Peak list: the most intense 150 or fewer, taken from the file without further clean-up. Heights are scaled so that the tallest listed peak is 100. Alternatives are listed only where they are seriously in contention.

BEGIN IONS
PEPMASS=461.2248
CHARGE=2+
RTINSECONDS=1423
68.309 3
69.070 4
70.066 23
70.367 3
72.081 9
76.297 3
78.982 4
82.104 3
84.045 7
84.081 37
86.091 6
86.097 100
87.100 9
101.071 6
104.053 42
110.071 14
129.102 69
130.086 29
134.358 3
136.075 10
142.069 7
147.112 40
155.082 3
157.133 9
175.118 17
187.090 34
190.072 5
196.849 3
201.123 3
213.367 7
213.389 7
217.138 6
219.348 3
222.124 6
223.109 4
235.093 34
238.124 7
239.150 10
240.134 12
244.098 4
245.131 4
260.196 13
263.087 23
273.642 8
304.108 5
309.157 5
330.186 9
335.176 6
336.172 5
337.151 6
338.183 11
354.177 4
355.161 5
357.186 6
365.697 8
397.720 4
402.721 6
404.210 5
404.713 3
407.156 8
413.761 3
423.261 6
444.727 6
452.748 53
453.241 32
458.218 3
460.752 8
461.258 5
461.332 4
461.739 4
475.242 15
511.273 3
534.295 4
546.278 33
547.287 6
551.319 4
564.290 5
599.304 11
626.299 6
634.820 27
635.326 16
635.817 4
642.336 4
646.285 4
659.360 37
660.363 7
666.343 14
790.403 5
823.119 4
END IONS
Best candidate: MMLAHYR (prob. 99%)
Modifications: none
Elemental formula: C40H64N12O9S2
Monoisotopic mass: 920.4361 Da
Error: -1.1 ppm
Share of listed intensity explained: 36%
Backbone bonds with an ion: 6 of 6
Peaks accounted for: 175.118 y1, 338.183 y2, 475.242 y3, 546.278 y4, 273.642 y4^2, 659.360 y5, 330.186 y5^2, 790.403 y6, 263.087 b2, 458.218 y3-NH3, 642.336 y5-NH3, 235.093 a2, 86.097 imm(L/I), 104.053 imm(M), 110.071 imm(H), 136.075 imm(Y), 87.100 imm(L/I) iso1, 547.287 y4 iso1, 660.363 y5 iso1

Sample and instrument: The sample was prepared from Maribacter sp. MAR_2009_72. Conditions of this sample: strain: MAR_2009_72 (DSM 29384); material: cells; medium: HaHa_100V with 0.3 g/L casamino acids; treatment: galactose; dose: 2 g/L; time: harvest at OD600 0.25. The proteins were cleaved with trypsin. MS2 spectra: HCD, acquired on Q Exactive HF.